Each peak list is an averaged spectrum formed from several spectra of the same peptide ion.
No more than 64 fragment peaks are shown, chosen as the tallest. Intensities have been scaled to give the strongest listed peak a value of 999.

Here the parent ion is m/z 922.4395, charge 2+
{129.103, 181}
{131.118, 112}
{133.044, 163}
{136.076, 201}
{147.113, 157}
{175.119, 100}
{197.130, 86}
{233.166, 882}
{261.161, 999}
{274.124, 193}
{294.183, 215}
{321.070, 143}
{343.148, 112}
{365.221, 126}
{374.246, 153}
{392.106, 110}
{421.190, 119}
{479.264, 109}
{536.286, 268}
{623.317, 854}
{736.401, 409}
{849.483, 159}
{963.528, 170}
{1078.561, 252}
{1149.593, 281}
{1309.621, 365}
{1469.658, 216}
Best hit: LFLC[Carbamidomethyl]C[Carbamidomethyl]ADN[Deamidated]LISGNAFK (99%)
Monoisotopic mass: 1842.8644 Da; Backbone bonds with an ion: 10 of 15
Marked peaks:
261.161 → b2
233.166 → a2
623.317 → y6
736.401 → y7
536.286 → y5
294.183 → y2
274.124 → int. LC[Carbamidomethyl]
129.103 → y1-H2O
133.044 → imm(C(cam))
849.483 → y8
147.113 → y1
374.246 → b3
321.070 → int. C[Carbamidomethyl]C[Carbamidomethyl]
365.221 → y3
421.190 → int. FLC[Carbamidomethyl]
392.106 → int. C[Carbamidomethyl]C[Carbamidomethyl]A
479.264 → y4

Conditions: Sample organism: Escherichia coli. Fragmentation: HCD.